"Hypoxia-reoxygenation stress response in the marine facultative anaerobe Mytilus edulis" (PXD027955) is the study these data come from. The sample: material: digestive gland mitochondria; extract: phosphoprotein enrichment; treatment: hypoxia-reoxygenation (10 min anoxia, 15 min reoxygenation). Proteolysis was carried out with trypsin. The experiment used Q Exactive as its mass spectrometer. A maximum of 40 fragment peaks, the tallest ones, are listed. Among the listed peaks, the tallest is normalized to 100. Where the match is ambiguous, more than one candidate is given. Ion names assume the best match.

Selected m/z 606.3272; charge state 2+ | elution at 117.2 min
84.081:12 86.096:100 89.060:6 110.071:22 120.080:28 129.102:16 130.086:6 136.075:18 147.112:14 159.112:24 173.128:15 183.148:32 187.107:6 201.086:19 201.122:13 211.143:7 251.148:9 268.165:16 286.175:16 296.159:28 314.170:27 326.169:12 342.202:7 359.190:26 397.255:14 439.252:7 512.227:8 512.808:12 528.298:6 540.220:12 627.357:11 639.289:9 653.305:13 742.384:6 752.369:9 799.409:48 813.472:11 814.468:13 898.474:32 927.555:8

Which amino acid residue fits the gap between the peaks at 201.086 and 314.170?
With a residue mass of 113.084, leucine or isoleucine (L/I) matches the gap of 113.084.

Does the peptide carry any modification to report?
Modified: yes (acetylation on the N-terminus).

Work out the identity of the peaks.
immonium K-NH3 = 84.081; immonium L/I = 86.096; immonium H = 110.071; y1-H2O = 129.102; y1-NH3 = 130.086; y1 = 147.112; internal-SL-CO = 173.128; b2 = 201.086; internal-SL = 201.122; internal-HL = 251.148; a3 = 286.175; b3-H2O = 296.159; b3 = 314.170; y3 = 397.255; y4 = 528.298; y5 = 627.357; y6 = 742.384; y7 = 799.409; y8 = 898.474

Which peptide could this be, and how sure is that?
(+42.01)-ASLVGDVMHLK (confident, 99%)

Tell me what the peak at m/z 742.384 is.
The ion y6 gives the peak at m/z 742.384; it corresponds to the last 6 residues (DVMHLK), charge 1+.

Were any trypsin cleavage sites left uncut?
Missed cleavages: none.

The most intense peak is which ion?
m/z 86.096 corresponds to immonium L/I, i.e. the immonium ion of leucine or isoleucine.

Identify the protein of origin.
MTX (MEDL_37030, A0A8S3SPY8), residues 2 to 12.